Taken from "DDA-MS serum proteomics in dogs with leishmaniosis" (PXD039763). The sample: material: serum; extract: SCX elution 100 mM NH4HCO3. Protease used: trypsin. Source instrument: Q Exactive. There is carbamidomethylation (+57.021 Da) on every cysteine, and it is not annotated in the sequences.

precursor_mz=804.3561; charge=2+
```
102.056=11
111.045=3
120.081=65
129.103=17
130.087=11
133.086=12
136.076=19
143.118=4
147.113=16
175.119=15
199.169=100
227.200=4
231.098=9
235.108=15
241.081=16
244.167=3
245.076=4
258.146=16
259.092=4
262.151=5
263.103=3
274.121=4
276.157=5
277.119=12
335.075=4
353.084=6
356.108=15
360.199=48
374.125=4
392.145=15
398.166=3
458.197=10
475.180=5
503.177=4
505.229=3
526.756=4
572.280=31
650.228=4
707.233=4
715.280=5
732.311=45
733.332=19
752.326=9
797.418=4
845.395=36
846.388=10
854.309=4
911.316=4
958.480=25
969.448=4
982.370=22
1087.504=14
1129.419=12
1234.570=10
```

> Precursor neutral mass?
It is 1606.698 Da, since (m/z − 1.00728) × 2 gives that value.

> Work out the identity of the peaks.
175.119 [y1], 360.199 [y3], 572.280 [y5], 732.311 [y6], 845.395 [y7], 958.480 [y8], 259.092 [b2], 374.125 [b3], 650.228 [b5], 458.197 [y4-NH3], 715.280 [y6-NH3], 241.081 [b2-H2O], 356.108 [b3-H2O], 503.177 [b4-H2O], 102.056 [a1], 231.098 [a2], 235.108 [DF-CO internal], 245.076 [ED internal], 263.103 [DF internal], 274.121 [LC internal], 277.119 [FE internal], 392.145 [EDF internal], 398.166 [PDGQ internal], 505.229 [DFEL internal], 120.081 [imm F]

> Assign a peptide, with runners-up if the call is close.
EEDFELLCPDGQR
Confidence: 99%

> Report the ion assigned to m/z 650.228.
At m/z 650.228 the ion is b5, which denotes the first 5 residues (EEDFE), charge 1+.

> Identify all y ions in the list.
y1, y3, y5, y6, y7 and y8.

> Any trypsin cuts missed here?
It has none.

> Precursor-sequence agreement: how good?
The deviation from the calculated m/z of 804.3539 is +2.7 ppm.